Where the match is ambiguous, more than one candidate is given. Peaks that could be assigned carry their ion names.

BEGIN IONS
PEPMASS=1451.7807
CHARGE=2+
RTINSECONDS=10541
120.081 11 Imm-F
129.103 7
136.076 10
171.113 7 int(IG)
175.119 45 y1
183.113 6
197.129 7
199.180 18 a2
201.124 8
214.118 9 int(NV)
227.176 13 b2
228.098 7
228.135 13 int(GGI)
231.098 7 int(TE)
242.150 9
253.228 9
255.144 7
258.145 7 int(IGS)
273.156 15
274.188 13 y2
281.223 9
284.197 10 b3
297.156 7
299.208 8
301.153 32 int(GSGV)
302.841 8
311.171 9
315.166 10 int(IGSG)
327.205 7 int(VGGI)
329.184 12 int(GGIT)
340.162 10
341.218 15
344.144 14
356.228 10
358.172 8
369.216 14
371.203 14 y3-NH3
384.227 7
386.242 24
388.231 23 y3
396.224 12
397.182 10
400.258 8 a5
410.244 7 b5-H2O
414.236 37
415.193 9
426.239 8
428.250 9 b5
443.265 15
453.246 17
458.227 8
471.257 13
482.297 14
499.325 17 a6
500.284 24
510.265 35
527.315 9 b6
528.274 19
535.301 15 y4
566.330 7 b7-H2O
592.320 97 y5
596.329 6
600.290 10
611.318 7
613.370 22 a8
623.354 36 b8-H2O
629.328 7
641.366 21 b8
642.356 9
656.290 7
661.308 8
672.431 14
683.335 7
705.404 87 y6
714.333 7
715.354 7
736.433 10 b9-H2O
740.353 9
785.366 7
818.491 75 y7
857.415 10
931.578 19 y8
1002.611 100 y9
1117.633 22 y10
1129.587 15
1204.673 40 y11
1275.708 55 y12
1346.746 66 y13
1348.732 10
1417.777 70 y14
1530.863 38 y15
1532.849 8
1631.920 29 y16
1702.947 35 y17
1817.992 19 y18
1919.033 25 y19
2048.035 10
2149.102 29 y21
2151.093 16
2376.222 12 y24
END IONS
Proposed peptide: IIGSGVGGITETDATLAAASDAIILGFNVR
Confidence: 99%
Chemical formula: C127H212N34O43; Precursor mass error: +0.7 ppm; Intensity explained: 66%; Backbone bonds with an ion: 25 of 29; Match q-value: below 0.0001; Organism: Proteus mirabilis

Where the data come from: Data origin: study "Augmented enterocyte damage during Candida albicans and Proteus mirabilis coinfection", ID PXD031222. Organisms in this study: Candida albicans and Proteus mirabilis HI4320. Sample conditions: strain: HI4320; medium: KBM cell culture medium; treatment: none (unconditioned medium); time: 5 h. The protease used was trypsin. What were the spectra measured on? Q Exactive HF.